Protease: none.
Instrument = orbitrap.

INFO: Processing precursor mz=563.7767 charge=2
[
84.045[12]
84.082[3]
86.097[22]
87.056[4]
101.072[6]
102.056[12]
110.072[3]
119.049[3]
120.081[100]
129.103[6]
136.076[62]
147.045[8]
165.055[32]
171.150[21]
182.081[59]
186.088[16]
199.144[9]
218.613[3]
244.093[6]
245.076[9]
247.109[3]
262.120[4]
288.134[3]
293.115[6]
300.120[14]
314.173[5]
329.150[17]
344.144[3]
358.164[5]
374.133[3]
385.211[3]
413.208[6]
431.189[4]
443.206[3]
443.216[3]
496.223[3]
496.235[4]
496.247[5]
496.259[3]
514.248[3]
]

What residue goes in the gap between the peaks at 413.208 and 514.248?
Gap: 101.040 | Match: threonine (T) | Residue mass: 101.048

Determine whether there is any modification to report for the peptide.
Negative.

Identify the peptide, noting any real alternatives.
1. PSDLTVGQFY: 99%

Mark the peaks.
120.08: immonium F
136.08: immonium Y
182.08: y1
86.10: immonium L/I
329.15: y2
186.09: GQ internal
300.12: b3
84.05: immonium Q-NH3
101.07: immonium Q
413.21: b4
385.21: a4
496.22: y4-H2O
514.25: b5

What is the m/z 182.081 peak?
The ion y1 accounts for m/z 182.081: the last residue (Y), charge 1+.

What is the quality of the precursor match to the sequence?
The theoretical m/z is 563.7744, which gives an error of +4.1 ppm.